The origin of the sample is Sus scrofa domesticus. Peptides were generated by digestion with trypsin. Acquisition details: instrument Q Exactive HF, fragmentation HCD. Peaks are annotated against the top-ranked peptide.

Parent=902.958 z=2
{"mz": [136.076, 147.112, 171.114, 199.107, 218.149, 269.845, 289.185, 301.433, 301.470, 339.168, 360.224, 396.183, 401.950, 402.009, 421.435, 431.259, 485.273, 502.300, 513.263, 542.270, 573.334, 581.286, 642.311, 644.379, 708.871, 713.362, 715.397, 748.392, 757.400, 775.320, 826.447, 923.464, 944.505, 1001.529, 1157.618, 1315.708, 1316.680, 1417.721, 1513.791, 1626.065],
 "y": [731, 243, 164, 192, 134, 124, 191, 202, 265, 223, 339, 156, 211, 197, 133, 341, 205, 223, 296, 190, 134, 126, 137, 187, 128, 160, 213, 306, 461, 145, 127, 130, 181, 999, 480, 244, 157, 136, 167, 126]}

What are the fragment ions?
m/z 147.112: y1 +K
m/z 218.149: y2 +A
m/z 289.185: y3 +A
m/z 360.224: y4 +A
m/z 431.259: y5 +A
m/z 502.300: y6 +A
m/z 573.334: y7 +A
m/z 644.379: y8 +A
m/z 715.397: y9 +A
m/z 944.505: y11 +TQ
m/z 1001.529: y12 +G
m/z 1157.618: y14 +GV
m/z 1315.708: y16 +GT
m/z 708.871: y17^2+ +T
m/z 1513.791: y18 +P
m/z 757.400: y18^2+
m/z 485.273: y6-NH3
m/z 826.447: y10-NH3
m/z 748.392: y18-H2O^2+
m/z 171.114: int PT-CO
m/z 199.107: int PT
m/z 513.263: int PTGTGV
m/z 136.076: imm(Y)

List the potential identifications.
1. AGYPTGTGVGTQAAAAAAAAK | secure, 99%

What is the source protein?
Elastin (A0A480N1Y7), residues 249 to 269; number of other genes with the same peptide: 10.

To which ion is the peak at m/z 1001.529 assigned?
Identity of m/z 1001.529: y12 - the last 12 residues (GTQAAAAAAAAK), charge 1+.

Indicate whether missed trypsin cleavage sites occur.
Zero missed sites.